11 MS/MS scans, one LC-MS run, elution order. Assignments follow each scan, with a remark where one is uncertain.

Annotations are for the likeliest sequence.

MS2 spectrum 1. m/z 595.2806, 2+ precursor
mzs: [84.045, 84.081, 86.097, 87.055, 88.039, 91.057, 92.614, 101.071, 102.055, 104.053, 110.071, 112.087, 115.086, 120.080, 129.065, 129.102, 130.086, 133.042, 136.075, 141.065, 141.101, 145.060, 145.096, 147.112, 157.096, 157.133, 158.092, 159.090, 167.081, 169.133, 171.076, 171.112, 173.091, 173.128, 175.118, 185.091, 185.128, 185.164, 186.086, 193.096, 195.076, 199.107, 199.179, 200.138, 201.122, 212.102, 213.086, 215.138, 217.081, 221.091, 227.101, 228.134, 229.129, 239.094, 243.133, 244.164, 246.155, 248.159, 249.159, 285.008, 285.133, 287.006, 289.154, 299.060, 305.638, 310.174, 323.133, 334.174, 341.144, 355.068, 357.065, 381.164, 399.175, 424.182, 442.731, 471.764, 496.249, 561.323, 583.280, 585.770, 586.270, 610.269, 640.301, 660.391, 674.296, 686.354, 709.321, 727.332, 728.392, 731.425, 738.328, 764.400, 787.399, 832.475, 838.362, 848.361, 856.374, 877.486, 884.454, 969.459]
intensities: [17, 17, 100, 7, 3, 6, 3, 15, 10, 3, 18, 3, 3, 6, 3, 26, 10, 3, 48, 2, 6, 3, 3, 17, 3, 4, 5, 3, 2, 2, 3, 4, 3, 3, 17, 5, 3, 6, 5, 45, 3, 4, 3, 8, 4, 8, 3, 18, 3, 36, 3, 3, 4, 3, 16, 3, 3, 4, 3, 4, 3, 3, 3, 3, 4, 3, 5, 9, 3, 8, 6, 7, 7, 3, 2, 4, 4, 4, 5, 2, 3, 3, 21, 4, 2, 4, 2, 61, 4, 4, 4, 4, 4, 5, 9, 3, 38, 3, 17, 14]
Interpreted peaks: imm L/I 86.097 | y7 727.332 | imm Y 136.075 | a2 193.096 | y8 856.374 | b2 221.091 | y6 640.301 | internal LE-CO 215.138 | imm E-H2O 84.045 | y1 175.118 | internal LE 243.133 | y9 969.459 | imm E 102.055 | b3 334.174 | y8-H2O 838.362 | y1-NH3 158.092 | y5 583.280 | y4 496.249 | y2-NH3 229.129 | internal ES 217.081 | y2 246.155 | internal SG 145.060 | imm R-NH3 112.087 | precursor-H2O²⁺ 586.270 | y7-H2O 709.321
Match: GYLESGSSYAR - 0.99

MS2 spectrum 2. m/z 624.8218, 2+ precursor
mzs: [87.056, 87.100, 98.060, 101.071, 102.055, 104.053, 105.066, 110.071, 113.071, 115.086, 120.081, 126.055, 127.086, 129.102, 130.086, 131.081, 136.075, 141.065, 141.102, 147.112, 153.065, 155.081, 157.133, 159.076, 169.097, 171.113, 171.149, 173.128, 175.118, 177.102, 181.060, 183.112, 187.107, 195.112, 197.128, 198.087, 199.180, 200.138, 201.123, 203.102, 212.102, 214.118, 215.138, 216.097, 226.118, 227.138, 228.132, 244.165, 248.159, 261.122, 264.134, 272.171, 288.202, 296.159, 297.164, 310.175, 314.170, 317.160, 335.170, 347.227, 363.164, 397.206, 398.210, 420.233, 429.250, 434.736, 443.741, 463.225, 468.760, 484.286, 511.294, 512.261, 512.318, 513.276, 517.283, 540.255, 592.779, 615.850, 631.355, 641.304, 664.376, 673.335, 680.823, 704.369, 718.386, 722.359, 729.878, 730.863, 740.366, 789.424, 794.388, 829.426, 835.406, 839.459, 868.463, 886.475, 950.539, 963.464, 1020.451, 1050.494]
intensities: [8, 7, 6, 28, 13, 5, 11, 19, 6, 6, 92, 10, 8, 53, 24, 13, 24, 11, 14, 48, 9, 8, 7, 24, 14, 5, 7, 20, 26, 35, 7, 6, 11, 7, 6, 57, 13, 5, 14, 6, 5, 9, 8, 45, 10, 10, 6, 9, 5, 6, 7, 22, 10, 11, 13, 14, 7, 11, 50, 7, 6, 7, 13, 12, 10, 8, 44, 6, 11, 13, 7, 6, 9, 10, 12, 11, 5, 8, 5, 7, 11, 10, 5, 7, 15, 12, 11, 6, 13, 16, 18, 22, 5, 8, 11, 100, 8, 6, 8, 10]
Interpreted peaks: y8 886.475 | imm F 120.081 | b3-H2O 198.087 | y1-H2O 129.102 | a4 335.170 | y1 147.112 | b3 216.097 | y8²⁺ 443.741 | y1-NH3 130.086 | b2 159.076 | imm H 110.071 | y7 789.424 | y6 718.386 | y4 484.286 | a2 131.081 | b2-H2O 141.065 | y8-H2O 868.463 | internal PASFH 540.255 | y8-H2O²⁺ 434.736 | internal PASFHT 641.304 | y3 347.227 | b4 363.164 | y5 631.355
Match: ASGFPASFHTVK - 0.99

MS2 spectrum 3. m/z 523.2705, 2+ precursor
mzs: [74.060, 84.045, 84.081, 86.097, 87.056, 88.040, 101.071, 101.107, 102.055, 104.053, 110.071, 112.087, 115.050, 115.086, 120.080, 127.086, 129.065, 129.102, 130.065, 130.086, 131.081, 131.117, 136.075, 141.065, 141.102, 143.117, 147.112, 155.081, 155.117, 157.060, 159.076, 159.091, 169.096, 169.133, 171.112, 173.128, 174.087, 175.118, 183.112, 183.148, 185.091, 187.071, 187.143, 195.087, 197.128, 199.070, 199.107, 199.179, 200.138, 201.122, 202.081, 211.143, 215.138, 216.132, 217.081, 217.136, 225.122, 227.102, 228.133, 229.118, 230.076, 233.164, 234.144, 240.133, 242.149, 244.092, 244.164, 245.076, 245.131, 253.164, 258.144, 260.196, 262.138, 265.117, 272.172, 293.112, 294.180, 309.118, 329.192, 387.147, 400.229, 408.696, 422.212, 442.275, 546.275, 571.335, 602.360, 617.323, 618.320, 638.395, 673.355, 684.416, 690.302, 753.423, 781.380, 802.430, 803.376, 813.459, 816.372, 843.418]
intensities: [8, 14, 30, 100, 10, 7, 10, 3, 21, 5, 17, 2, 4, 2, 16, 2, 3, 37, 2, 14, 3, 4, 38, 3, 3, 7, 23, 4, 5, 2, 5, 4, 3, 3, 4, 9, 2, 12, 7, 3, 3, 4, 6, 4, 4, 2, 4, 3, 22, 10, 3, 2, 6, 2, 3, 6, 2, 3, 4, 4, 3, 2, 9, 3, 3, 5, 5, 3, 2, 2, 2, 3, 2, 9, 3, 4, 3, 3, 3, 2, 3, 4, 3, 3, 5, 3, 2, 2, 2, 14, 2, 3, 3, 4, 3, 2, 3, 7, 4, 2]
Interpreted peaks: imm L/I 86.097 | imm Y 136.075 | imm E 102.055 | imm E-H2O 84.045 | y6 638.395 | y1 175.118 | a2 265.117 | imm D 88.040 | y7 753.423 | b2 293.112 | y4 442.275 | y3 329.192 | y2 272.172 | imm R-NH3 112.087
Match: YEDPVLGPR - 0.99

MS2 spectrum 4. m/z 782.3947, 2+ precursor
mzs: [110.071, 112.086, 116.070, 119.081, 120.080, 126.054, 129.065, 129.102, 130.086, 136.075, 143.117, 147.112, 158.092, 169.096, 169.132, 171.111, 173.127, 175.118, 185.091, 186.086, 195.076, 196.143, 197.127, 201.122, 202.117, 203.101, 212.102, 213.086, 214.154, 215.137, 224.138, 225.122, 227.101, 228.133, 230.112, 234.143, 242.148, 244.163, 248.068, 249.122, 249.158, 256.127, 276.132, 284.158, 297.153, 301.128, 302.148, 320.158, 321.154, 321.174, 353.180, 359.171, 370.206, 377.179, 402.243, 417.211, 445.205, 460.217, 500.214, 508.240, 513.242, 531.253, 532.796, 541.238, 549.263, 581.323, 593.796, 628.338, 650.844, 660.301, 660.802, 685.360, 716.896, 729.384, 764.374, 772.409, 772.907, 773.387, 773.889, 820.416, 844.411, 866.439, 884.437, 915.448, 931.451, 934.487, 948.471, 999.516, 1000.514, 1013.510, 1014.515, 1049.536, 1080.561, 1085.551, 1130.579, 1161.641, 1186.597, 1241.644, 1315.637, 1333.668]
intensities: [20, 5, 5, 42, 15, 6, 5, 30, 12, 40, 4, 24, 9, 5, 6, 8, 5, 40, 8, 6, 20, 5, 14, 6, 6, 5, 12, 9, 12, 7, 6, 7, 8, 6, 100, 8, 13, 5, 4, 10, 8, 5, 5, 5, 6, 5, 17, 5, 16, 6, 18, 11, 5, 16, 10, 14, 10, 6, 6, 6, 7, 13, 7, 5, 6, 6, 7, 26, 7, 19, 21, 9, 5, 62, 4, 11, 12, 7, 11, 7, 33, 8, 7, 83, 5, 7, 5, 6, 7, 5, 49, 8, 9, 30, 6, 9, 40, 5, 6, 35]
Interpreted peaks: y1-H2O 129.102 | y1 147.112 | b3-NH3 353.180 | b2 242.148 | y1-NH3 130.086 | a2 214.154 | precursor-H2O²⁺+i 773.889 | precursor-H2O²⁺ 773.387 | y7 820.416 | b2-NH3 225.122 | b2-H2O 224.138 | b4-NH3 500.214 | y4 508.240 | y10-CH4SO 1130.579 | y8 948.471 | b3 370.206 | y8-NH3 931.451
Match: QLQM(+15.99)VQAQLTEMK - 0.90
Likely co-fragmented peptide: TQFTAVADTPENLR (2+, m/z 781.89): y1 175.118 | b2 230.112 | b3 377.179 | y3 402.243 | b5 549.263 | y5 628.338 | y6 729.384 | y7 844.411 | y8 915.448 | y9 1014.515 | y10 1085.551 | y11 1186.597 | y12 1333.668

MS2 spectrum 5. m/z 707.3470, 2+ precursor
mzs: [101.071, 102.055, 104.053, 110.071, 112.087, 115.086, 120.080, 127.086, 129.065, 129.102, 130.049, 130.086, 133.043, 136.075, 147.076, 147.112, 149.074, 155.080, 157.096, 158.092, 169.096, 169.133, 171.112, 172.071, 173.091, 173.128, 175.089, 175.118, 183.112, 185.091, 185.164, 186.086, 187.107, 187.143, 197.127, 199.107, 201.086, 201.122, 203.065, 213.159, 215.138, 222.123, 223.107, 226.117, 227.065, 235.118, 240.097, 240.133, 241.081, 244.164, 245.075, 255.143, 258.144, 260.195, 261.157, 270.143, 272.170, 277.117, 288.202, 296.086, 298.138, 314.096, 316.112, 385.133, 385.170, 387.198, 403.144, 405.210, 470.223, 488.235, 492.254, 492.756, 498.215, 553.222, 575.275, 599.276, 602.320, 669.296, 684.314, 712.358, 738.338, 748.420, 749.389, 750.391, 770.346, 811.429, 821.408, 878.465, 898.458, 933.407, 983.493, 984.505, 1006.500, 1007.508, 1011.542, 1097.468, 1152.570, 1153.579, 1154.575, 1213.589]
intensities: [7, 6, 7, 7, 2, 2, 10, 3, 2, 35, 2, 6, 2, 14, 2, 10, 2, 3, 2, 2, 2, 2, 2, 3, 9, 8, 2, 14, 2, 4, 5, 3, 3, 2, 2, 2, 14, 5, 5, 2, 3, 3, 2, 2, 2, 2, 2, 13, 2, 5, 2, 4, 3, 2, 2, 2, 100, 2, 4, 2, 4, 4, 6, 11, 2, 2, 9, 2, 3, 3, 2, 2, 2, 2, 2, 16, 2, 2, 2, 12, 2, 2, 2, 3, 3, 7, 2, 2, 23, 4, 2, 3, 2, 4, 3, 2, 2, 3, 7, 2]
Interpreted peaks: y2 272.170 | y8 898.458 | y5 599.276 | b2 201.086 | y1 175.118 | y6 712.358 | b4-H2O 385.133 | b4 403.144 | a2 173.091 | internal SI-CO 173.128 | y7 811.429 | b3 316.112 | imm E 102.055 | internal SI 201.122 | internal VL-CO 185.164 | internal DS 203.065 | y2-NH3 255.143 | y9 1011.542 | internal SV 187.107 | b5-H2O 498.215 | internal ED 245.075 | y1-NH3 158.092 | y3 387.198 | internal VL 213.159 | y11 1213.589 | internal SV-H2O 169.096 | b7-H2O 684.314 | internal SI-H2O 183.112 | imm R-NH3 112.087 | internal ED-H2O 227.065
Match: AEDSISVLPDDPR - 0.99

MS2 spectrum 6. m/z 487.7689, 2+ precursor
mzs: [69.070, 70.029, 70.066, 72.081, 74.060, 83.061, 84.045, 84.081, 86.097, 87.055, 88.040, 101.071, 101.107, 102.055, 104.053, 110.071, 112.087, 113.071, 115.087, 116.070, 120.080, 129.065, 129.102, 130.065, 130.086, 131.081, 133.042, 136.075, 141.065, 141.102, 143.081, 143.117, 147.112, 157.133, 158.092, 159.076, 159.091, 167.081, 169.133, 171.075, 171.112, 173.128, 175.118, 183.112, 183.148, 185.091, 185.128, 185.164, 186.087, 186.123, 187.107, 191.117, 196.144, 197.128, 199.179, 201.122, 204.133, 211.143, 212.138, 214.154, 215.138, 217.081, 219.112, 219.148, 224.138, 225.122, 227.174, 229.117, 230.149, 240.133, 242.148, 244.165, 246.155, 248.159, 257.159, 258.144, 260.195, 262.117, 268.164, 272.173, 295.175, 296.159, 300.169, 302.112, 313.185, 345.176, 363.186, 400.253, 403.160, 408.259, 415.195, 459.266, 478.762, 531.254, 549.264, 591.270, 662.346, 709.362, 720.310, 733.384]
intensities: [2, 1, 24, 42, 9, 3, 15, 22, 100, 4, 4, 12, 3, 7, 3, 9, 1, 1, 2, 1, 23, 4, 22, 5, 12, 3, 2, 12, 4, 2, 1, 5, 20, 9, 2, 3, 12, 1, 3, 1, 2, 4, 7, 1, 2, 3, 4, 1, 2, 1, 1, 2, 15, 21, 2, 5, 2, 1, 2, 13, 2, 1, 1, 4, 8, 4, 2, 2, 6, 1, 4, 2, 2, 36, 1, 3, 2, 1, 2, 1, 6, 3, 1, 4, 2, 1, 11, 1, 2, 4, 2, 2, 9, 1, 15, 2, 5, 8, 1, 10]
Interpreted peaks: imm L/I 86.097 | y2 248.159 | y1-H2O 129.102 | imm K-NH3 84.081 | y1 147.112 | y4 549.264 | imm Q-NH3 84.045 | a2 214.154 | y1-NH3 130.086 | a1 101.071 | imm W 159.091 | y3 363.186 | y6 733.384 | imm T 74.060 | precursor-H2O²⁺ 478.762 | internal LA-CO 157.133 | b6-H2O 709.362 | b2-H2O 224.138 | b3-H2O 295.175 | y2-H2O 230.149 | y5 662.346 | internal LA 185.128 | imm D 88.040 | b2 242.148 | internal WD 302.112 | b2-NH3 225.122 | b4-H2O 408.259 | b3-NH3 296.159 | imm K 101.107 | internal LWD 415.195 | internal WDT 403.160 | b3 313.185 | y3-H2O 345.176 | y4-H2O 531.254 | internal DT 217.081 | internal LW-CO 272.173 | internal LW 300.169
Match: QLALWDTK - 0.99

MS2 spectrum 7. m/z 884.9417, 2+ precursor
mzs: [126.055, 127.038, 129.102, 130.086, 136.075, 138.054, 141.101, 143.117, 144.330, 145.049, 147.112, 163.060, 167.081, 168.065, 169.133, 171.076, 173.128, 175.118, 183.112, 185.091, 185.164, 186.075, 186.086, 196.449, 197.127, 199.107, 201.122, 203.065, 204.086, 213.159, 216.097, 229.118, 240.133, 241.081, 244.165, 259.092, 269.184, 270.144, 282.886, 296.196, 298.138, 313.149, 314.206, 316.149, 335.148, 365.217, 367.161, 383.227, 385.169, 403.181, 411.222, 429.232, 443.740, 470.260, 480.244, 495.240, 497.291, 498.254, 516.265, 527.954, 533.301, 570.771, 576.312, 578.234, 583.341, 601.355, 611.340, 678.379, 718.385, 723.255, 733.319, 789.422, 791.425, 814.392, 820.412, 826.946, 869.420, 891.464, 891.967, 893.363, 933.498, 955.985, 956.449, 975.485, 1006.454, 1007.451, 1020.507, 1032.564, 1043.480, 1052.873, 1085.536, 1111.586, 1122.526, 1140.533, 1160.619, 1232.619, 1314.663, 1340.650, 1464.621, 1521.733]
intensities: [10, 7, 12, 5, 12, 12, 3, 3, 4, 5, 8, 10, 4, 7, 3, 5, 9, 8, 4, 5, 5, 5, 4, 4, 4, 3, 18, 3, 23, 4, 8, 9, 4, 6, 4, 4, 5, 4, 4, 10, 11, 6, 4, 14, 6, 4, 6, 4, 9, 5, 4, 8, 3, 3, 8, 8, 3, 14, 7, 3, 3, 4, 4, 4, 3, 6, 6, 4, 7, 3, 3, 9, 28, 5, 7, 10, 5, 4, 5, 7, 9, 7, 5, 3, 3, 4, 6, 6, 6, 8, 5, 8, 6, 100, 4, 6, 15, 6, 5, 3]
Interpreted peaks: y12 1140.533 | b2 201.122 | b5-H2O 498.254 | internal SLD 316.149 | y1-H2O 129.102 | internal SLD-H2O 298.138 | b3-H2O 296.196 | a2 173.128 | y5 495.240 | y1 147.112 | b4 429.232 | b5 516.265 | b6-H2O 611.340 | y11 1043.480 | y12-H2O 1122.526 | y14 1340.650 | y1-NH3 130.086 | y10 956.449 | y9 869.420 | internal SLDS 403.181 | b4-H2O 411.222 | b3 314.206 | b2-H2O 183.112 | y12²⁺ 570.771
Match: LSLDSLPSSSSSLSSSSK - 0.99

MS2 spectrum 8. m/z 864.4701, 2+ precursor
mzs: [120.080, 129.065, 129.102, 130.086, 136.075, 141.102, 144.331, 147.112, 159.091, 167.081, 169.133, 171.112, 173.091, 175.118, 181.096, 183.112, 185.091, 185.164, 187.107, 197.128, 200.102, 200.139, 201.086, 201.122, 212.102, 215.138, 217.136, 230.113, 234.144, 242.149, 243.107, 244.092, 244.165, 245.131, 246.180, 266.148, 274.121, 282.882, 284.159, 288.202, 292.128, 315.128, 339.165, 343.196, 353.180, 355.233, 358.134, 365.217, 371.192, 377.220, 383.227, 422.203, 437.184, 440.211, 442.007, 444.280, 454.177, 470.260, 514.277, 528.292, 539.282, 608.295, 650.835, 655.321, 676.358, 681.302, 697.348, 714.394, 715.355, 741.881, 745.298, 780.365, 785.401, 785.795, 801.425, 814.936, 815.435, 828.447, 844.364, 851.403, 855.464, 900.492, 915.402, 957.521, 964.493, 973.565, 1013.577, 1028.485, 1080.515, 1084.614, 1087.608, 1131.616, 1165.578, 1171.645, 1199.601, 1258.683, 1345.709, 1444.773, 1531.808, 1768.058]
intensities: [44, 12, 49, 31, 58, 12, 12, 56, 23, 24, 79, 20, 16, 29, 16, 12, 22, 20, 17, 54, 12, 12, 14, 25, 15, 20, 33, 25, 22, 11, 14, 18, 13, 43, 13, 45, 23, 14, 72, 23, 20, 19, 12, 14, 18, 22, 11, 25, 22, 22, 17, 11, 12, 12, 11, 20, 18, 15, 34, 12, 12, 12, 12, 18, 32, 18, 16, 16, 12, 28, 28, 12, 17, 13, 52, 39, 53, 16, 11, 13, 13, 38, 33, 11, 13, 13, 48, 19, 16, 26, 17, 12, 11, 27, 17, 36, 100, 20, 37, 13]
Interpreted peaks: y13 1345.709 | a2 169.133 | b3 284.159 | y1 147.112 | b2 197.128 | y16²⁺+i 815.435 | y7 801.425 | y1-H2O 129.102 | y9 1013.577 | b3-H2O 266.148 | y16²⁺ 814.936 | y8 900.492 | y15 1531.808 | y12 1258.683 | y4 514.277 | b14²⁺ 676.358 | y1-NH3 130.086 | b15²⁺ 741.881 | y11 1171.645 | y10 1084.614 | b4-H2O 365.217 | internal SL 201.122 | internal PS-H2O 167.081 | internal PS 185.091 | a4 355.233 | internal PSVS 371.192 | y3 377.220 | y14 1444.773 | b4 383.227 | internal SV 187.107 | b8-H2O 697.348 | b9 828.447 | y6 714.394 | b5 470.260 | precursor-H2O²⁺ 855.464 | y2 246.180 | b8 715.355 | b6-H2O 539.282 | internal SL-H2O 183.112
Match: VPSVSSSALVSSLHMVK - 0.99

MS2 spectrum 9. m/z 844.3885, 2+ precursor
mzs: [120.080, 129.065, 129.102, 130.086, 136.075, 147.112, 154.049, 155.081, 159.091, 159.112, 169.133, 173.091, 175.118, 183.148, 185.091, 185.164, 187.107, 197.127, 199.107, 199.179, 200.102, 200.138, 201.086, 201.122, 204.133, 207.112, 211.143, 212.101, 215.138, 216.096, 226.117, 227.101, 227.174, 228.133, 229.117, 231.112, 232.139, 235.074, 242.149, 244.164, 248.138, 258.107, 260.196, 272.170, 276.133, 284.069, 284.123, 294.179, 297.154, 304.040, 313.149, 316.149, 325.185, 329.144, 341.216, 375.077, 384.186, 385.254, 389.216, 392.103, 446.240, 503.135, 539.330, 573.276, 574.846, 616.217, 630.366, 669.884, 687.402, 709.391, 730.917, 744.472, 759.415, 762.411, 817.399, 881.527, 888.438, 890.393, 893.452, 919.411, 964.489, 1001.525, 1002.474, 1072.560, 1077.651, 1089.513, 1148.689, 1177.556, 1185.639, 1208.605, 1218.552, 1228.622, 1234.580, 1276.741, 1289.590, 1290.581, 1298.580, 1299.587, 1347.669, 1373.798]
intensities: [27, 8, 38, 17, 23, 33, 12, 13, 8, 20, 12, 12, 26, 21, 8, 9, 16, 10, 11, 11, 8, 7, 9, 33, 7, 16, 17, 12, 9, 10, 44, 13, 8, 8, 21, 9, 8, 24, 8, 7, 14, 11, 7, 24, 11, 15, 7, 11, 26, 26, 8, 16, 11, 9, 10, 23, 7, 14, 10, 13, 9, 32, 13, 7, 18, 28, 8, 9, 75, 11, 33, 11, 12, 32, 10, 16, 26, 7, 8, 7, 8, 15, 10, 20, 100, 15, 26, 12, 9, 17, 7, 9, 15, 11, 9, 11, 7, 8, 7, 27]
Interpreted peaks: y1-H2O 129.102 | y1 147.112 | y6 762.411 | imm F 120.080 | b2 235.074 | imm Y 136.075 | y1-NH3 130.086 | y10 1208.605 | y8 964.489 | y7 893.452
Match: SM(+15.99)MNPFAMPNLYQK - 0.80 / SMM(+15.99)NPFAMPNLYQK - 0.10
The doubt is over which residue is modified.
Likely co-fragmented peptide: DISPQAPVHFLVIPR (2+, m/z 844.98): y1 175.118 | b2 229.117 | y2 272.170 | b3 316.149 | y3 385.254 | y6 744.472 | y7 881.527 | y9 1077.651 | y10 1148.689 | y11 1276.741 | y12 1373.798

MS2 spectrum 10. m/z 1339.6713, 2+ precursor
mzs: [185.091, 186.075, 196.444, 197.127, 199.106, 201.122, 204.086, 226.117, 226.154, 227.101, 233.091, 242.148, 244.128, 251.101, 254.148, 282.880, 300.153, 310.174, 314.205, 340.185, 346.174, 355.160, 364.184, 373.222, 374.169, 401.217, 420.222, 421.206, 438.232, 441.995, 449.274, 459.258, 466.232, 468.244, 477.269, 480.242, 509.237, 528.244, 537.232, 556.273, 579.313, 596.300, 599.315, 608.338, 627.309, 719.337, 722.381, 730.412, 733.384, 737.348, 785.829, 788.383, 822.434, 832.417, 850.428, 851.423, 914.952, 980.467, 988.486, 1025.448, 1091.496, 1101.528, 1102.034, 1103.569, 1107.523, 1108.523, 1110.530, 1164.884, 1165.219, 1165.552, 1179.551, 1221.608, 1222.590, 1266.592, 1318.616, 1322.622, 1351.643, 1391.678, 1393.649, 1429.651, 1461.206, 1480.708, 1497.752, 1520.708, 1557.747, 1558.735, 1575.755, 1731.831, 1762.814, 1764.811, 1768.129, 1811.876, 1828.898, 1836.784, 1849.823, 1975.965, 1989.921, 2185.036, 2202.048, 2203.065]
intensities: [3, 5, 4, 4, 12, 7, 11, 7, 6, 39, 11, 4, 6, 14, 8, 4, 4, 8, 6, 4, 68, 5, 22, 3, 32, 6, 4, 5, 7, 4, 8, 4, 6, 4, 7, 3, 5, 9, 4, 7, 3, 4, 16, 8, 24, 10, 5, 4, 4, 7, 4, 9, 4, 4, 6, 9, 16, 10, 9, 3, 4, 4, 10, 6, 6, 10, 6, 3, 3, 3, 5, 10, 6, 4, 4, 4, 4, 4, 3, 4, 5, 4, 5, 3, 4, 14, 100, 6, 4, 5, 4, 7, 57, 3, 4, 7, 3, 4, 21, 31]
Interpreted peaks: y13 1575.755 | b3-H2O 346.174 | y16 1828.898 | internal PE 227.101 | internal PEF 374.169 | y19+i 2203.065 | internal PEFPGV 627.309 | b3 364.184 | y19 2202.048 | y16²⁺ 914.952 | b2 251.101 | y13-NH3 1558.735 | internal PE-CO 199.106 | b2-H2O 233.091 | y9 1108.523 | y8 980.467 | y10 1221.608 | y19²⁺+i 1102.034 | y7 851.423 | y13²⁺ 788.383 | y17²⁺ 988.486 | internal PEFPG 528.244 | y2 310.174 | a4 449.274 | internal PGV 254.148 | y5 608.338 | y17 1975.965 | internal SL 201.122 | b4 477.269 | y16-NH3 1811.876 | internal PQ 226.117 | y3 438.232 | internal FPGV 401.217 | internal SLL 314.205 | b7 850.428 | y15 1731.831 | b10 1103.569 | y3-NH3 421.206 | y6 722.381 | internal PQE 355.160 | y3-H2O 420.222 | b4-H2O 459.258 | a7 822.434 | y19-NH3 2185.036 | internal PQELQ 596.300 | internal LQ 242.148 | y19²⁺ 1101.528 | b7-H2O 832.417 | y9-NH3 1091.496 | internal VP 197.127 | internal LPE 340.185 | internal PQEL 468.244 | y13-H2O 1557.747
Match: YSLLPEFPGVPQELQEENGIQYK - 0.99

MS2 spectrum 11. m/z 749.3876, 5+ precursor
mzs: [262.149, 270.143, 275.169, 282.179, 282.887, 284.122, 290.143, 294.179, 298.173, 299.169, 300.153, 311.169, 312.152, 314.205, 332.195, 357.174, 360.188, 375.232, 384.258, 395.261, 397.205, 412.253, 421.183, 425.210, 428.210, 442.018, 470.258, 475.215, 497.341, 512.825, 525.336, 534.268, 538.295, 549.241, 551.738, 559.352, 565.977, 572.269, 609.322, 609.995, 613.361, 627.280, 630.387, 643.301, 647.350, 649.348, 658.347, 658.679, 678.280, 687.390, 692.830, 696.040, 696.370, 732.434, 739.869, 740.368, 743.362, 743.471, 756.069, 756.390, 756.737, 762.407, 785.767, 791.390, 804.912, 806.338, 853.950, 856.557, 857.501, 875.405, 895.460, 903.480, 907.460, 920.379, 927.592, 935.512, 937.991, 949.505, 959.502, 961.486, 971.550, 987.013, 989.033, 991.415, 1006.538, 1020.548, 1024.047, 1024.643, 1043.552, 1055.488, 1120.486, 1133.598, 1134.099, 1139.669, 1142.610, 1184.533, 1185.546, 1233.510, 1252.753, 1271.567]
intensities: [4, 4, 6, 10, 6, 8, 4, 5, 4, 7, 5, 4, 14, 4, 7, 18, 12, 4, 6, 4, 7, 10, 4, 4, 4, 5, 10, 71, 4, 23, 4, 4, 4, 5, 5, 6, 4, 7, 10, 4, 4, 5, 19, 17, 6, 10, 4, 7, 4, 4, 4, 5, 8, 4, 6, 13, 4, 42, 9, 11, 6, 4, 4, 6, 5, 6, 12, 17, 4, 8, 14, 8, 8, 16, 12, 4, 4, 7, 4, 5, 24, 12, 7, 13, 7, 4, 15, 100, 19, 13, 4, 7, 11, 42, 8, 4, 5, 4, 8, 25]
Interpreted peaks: b19²⁺ 1043.552 | y7 920.379 | y8 991.415 | b18²⁺ 987.013 | b21-NH3²⁺ 1134.099 | b17³⁺ 609.322 | b19³⁺+i 696.370 | b21²⁺ 1142.610 | b9 949.505 | b21-H2O²⁺ 1133.598 | b18³⁺+i 658.679 | y6 806.338 | b19³⁺ 696.040 | y4 549.241 | b3-H2O 270.143 | y5 678.280 | y3 421.183 | b18³⁺ 658.347 | y10 1233.510 | b5 538.295 | y2 290.143 | b4 425.210
Match: STVHLGKPEPLDLHLGMFLPTLLNQANQEQMDR - 0.90

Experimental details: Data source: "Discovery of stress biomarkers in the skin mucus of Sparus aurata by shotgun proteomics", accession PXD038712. Derived from Sparus aurata. Sample details: material: skin mucus; treatment: hypoxia. Protease: trypsin. Mass spectrometer: Q Exactive.